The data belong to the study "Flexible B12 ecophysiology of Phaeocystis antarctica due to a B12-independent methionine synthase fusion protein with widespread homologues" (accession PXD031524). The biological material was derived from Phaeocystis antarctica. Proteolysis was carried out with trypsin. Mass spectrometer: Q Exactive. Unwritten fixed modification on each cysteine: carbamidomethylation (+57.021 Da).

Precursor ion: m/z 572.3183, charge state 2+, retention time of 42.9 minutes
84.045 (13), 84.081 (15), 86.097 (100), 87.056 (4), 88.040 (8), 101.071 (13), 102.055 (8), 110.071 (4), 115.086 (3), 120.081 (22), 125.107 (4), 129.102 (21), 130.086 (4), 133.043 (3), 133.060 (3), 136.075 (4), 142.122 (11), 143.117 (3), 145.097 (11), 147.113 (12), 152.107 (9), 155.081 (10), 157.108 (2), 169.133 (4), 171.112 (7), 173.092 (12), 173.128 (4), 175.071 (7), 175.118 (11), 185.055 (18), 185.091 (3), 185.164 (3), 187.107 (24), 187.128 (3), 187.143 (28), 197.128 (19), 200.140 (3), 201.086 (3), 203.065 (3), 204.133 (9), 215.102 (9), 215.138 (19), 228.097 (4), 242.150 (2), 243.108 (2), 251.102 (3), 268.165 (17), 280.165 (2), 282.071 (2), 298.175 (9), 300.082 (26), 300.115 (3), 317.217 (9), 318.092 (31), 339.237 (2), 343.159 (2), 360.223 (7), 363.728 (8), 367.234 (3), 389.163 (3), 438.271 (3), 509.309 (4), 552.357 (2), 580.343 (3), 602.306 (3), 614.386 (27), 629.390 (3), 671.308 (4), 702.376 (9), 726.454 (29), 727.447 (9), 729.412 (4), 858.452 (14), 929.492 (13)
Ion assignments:
E-H2O immonium 84.045
K-NH3 immonium 84.081
L/I immonium 86.097
D immonium 88.040
E immonium 102.055
y1-H2O 129.102
y1-NH3 130.086
int(LG-CO) 143.117
int(TA-CO) 145.097
y1 147.113
int(TA-H2O) 155.081
int(LG) 171.112
int(TA) 173.092
int(PS) 185.091
y2-NH3 187.107
a2 187.143
b2-H2O 197.128
int(AE) 201.086
y2 204.133
b2 215.138
b3-H2O 268.165
int(PSL-H2O) 280.165
int(PSL) 298.175
y3 317.217
y6 614.386
y7 729.412
y8 858.452
y9 929.492
Candidates: {"LTAEDPSLLGK": "99%"}
Molecular formula: C50H86N12O18; Monoisotopic mass: 1142.6183 Da; Precursor error: +3.3 ppm; Matched intensity: 57%; Backbone bonds with an ion: 7 of 10; Protein match: UTP--glucose-1-phosphate uridylyltransferase (PANT1444_LOCUS7698, A0A7S0EGG7); Location: 71-81; Neutral mass: 1142.622 Da